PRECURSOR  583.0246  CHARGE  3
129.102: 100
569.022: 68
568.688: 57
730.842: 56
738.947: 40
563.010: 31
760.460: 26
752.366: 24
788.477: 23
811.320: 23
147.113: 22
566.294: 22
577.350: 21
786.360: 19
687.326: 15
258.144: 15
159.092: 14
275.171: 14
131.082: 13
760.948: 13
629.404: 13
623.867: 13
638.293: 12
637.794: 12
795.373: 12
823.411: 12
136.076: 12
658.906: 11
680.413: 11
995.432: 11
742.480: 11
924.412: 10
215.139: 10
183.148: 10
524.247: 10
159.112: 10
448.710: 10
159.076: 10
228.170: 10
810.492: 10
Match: K(carb)VIEKVQHIQLLQK, 70%; or KVIEK(carb)VQHIQLLQK, 15%
Same sequence; the site is what is uncertain.
Source protein: Fibrinogen alpha chain (FGA, P02671)
Peak annotations (best match): 147.11: y1 | 275.17: y2 | 629.40: y5 | 742.48: y6 | 738.95: y12++ | 788.48: y13++ | 623.87: b10++ | 680.41: b11++ | 129.10: y1-H2O | 258.14: y2-NH3 | 577.35: precursor-NH3+++

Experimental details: Source species: Homo sapiens. Sample details: material: colon biopsy tissue; clinical group: severe ulcerative colitis; treatment: none (no infliximab history). Protease used: trypsin. Spectra from Orbitrap Exploris 480, fragmentation method HCD.